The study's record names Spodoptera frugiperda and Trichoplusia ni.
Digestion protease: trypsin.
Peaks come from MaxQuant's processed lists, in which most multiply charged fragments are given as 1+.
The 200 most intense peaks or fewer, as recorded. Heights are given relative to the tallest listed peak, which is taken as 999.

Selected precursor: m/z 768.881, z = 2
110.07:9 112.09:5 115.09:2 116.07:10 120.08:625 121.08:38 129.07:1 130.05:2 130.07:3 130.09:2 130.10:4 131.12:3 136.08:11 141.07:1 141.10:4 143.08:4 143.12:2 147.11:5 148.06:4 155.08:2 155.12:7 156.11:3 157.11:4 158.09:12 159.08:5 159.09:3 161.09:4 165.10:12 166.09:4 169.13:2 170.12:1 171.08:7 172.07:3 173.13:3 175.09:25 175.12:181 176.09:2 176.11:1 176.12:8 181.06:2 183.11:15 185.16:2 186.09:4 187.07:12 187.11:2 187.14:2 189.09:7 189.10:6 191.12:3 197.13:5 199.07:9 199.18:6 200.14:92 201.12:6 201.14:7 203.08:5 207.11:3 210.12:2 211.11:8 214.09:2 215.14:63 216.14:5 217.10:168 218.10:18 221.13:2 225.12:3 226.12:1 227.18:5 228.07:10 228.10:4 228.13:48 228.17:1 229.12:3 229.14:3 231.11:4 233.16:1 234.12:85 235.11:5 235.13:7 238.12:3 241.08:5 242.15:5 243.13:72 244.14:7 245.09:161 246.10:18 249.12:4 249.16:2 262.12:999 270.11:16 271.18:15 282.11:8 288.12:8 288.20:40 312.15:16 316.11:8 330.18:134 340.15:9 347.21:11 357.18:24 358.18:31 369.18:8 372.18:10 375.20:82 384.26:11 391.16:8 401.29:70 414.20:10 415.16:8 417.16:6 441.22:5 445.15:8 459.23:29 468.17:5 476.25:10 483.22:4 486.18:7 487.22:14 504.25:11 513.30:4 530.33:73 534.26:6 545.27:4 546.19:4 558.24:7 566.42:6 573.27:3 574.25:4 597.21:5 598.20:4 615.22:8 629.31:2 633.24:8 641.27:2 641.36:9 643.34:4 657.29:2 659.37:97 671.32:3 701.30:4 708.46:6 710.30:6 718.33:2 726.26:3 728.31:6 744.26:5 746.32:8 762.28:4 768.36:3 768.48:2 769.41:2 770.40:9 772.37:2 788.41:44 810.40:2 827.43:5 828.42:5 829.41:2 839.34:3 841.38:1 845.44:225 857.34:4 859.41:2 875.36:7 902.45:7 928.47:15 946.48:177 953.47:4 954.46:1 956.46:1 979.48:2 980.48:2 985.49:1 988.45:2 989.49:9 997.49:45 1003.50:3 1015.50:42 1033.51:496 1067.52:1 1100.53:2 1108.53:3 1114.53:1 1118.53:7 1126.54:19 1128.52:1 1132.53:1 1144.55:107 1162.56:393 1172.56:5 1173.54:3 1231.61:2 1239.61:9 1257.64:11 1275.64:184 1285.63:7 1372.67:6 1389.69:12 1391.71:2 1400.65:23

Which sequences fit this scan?
FNIESTGEEELIR (confidence 0.99)

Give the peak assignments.
112.09: imm(R-NH3), 120.08: imm(F), 121.08: imm(F) M+1, 141.07: internal TG-H2O, 157.11: y1-H2O, 158.09: y1-NH3, 159.08: internal TG, 161.09: internal ST-CO, 171.08: internal ST-H2O, 175.12: y1, 176.12: y1 M+1, 187.07: internal GE, 189.09: internal ST, 199.18: internal LI-CO, 200.14: internal NI-CO, 201.14: internal NI-CO M+1, 215.14: internal IE-CO, 216.14: internal IE-CO M+1, 225.12: internal IE-H2O, 227.18: internal LI, 228.13: internal NI, 229.14: internal NI M+1, 234.12: a2, 235.13: a2 M+1, 243.13: internal IE, 244.14: internal IE M+1, 245.09: b2-NH3, 246.10: b2-NH3 M+1, 262.12: b2, 270.11: internal TGE-H2O, 271.18: y2-NH3, 288.12: internal TGE, 288.20: y2, 316.11: internal GEE, 347.21: a3, 357.18: internal NIE, 358.18: b3-NH3, 372.18: internal EEL, 375.20: b3, 384.26: y3-NH3, 401.29: y3, 417.16: internal TGEE, 445.15: internal GEEE, 487.22: b4-NH3, 530.33: y4, 573.27: b5-H2O, 574.25: b5-NH3, 641.36: y5-H2O, 659.37: y5, 788.41: y6, 827.43: y7-H2O, 845.44: y7, 928.47: y8-H2O, 946.48: y8, 1015.50: y9-H2O, 1033.51: y9, 1144.55: y10-H2O, 1162.56: y10, 1257.64: y11-H2O, 1275.64: y11, 1389.69: y12